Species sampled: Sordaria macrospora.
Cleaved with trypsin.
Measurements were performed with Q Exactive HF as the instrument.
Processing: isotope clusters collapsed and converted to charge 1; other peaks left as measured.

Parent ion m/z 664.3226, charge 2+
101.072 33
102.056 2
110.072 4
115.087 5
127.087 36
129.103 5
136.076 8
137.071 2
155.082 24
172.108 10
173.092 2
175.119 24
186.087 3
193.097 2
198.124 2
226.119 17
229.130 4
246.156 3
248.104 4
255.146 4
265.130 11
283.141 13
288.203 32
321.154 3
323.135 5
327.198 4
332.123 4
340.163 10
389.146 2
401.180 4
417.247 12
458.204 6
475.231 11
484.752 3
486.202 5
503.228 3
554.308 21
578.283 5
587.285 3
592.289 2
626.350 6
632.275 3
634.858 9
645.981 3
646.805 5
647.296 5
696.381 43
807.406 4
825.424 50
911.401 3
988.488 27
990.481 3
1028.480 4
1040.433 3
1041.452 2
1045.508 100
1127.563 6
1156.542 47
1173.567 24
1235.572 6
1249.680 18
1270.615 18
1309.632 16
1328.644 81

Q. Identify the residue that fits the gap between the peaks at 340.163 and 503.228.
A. Gap 163.065: tyrosine (Y), residue mass 163.063.

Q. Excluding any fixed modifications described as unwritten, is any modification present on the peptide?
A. None to report.

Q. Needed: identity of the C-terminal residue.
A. Arginine, i.e. R.

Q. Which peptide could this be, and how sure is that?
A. GPQGYEAAHEIR
Confidence: very strong
Other candidates: none

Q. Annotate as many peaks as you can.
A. y9 at 1045.508 | y7 at 825.424 | y10-NH3 at 1156.542 | y6 at 696.381 | a2 at 127.087 | immonium Q at 101.072 | y2 at 288.203 | y8 at 988.488 | y10 at 1173.567 | y1 at 175.119 | b2 at 155.082 | y4 at 554.308 | y11 at 1270.615 | internal PQ at 226.119 | b3 at 283.141 | y3 at 417.247 | a5 at 475.231 | b3-H2O at 265.130 | b4 at 340.163 | immonium Y at 136.076 | b4-NH3 at 323.135 | y10-H2O++ at 578.283 | b5-NH3 at 486.202 | y9-NH3 at 1028.480 | immonium H at 110.072 | y7-H2O at 807.406 | a3 at 255.146 | internal QG at 186.087 | b9 at 911.401 | b5 at 503.228 | b6 at 632.275 | y10++ at 587.285 | immonium E at 102.056 | b2-H2O at 137.071 | internal PQ-CO at 198.124

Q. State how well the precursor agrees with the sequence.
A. The deviation from the calculated m/z of 664.3231 is -0.8 ppm.